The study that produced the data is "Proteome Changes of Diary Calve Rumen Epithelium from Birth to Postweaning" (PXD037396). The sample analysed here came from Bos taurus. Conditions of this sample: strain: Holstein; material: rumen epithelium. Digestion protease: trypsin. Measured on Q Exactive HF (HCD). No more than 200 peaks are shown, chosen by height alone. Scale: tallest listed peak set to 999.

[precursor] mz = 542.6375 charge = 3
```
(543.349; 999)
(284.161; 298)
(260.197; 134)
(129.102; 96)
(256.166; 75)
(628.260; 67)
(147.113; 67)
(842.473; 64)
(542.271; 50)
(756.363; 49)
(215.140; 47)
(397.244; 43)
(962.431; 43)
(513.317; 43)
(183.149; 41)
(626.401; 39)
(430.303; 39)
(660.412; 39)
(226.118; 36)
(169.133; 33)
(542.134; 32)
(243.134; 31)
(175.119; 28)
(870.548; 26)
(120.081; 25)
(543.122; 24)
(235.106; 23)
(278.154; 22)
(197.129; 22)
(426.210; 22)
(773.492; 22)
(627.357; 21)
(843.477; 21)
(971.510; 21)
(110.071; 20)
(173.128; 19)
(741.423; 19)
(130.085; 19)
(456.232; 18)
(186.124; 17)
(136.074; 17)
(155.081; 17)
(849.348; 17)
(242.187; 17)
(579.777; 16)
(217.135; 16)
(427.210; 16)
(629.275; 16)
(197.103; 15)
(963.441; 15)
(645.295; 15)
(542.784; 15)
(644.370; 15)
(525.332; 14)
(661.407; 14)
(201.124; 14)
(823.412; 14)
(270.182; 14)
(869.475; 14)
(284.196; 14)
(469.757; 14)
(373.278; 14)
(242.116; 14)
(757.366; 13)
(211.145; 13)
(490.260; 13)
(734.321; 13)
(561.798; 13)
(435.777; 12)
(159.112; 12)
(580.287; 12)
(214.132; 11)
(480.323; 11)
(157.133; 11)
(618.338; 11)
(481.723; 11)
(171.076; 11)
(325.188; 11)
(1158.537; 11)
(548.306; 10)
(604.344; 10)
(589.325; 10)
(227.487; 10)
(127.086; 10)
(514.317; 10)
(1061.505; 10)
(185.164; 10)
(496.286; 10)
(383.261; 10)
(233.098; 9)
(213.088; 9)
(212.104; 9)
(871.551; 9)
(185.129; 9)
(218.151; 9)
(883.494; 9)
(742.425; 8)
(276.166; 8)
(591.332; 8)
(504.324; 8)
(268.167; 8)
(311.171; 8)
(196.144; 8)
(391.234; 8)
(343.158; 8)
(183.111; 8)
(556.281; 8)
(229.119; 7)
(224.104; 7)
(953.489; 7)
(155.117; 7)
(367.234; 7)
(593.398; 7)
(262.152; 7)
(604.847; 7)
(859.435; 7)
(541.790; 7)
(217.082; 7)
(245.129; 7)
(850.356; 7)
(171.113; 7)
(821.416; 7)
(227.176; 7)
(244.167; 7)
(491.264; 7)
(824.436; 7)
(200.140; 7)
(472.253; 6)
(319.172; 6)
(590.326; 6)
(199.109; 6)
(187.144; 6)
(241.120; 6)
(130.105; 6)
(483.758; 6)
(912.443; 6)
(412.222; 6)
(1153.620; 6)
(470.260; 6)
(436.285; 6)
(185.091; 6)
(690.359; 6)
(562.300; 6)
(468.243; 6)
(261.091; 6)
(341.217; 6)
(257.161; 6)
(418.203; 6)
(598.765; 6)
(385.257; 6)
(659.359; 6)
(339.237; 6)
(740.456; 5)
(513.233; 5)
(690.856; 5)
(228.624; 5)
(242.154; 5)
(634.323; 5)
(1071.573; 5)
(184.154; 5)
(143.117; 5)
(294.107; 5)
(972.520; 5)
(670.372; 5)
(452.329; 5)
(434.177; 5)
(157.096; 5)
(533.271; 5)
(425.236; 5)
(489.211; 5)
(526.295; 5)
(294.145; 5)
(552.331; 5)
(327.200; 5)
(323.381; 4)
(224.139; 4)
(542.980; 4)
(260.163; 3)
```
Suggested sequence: GRPDSDKPIGVLLMK (0.99)
PTMs: none | Molecular formula: C71H124N20O21S | Precursor mass error: -3.9 ppm | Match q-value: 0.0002 | Protein: Tight junction protein 2 (TJP2, A0A3Q1NJS7) | Location: 282-296 | Organism: Bos taurus
Fragment ions: 129.10 is y1-H2O, 130.09 is y1-NH3, 130.11 is y1-H2O isotope, 147.11 is y1, 197.10 is b2-NH3, 214.13 is b2, 278.15 is y2, 391.23 is y3, 418.20 is b8-H2O^2+, 426.21 is b4, 435.78 is y8^2+, 483.76 is b9^2+, 504.32 is y4, 561.80 is b11^2+, 562.30 is b11^2+ isotope, 618.34 is b12^2+, 628.26 is b6, 660.41 is y6, 756.36 is b7, 757.37 is b7 isotope, 773.49 is y7, 870.55 is y8, 871.55 is y8 isotope
Likely also present: GPSLNPVLDYDHGSR [z=3] - 155.08 is b2, 175.12 is y1, 242.12 is b3, 262.15 is y2, 319.17 is y3, 456.23 is y4, 734.32 is y6, 849.35 is y7, 962.43 is y8, 1061.51 is y9